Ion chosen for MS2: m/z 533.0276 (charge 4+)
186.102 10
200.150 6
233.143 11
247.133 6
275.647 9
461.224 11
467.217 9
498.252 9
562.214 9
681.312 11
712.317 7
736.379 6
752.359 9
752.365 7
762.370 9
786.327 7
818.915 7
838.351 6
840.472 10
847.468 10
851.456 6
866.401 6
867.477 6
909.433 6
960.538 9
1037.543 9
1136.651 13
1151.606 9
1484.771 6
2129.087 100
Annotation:
1037.543: y8
818.915: y14^2
247.133: b4^2
275.647: b5^2
681.312: b6
752.359: b7
866.401: b8
498.252: b13^3
2129.087: p
Sequence: RQAHGMANILEDRFTLEK - probable
Mods: none
Chemical formula: C91H149N29O28S
Theoretical neutral mass: 2128.0848 Da
Share of listed intensity explained: 48%
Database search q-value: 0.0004
Neutral mass: 2128.081 Da

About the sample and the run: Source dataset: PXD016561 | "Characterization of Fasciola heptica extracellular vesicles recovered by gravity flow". Species of origin: Fasciola hepatica. The study characterises the protein cargo of extracellular vesicles released in vitro by adult Fasciola hepatica and isolated by a gravity flow dialysis method, comparing it with vesicles from differential centrifugation, and tests their immunomodulatory effects on murine dendritic cells. The deposited data are a shotgun proteomics identification of the gravity-flow vesicles. Enzyme: trypsin.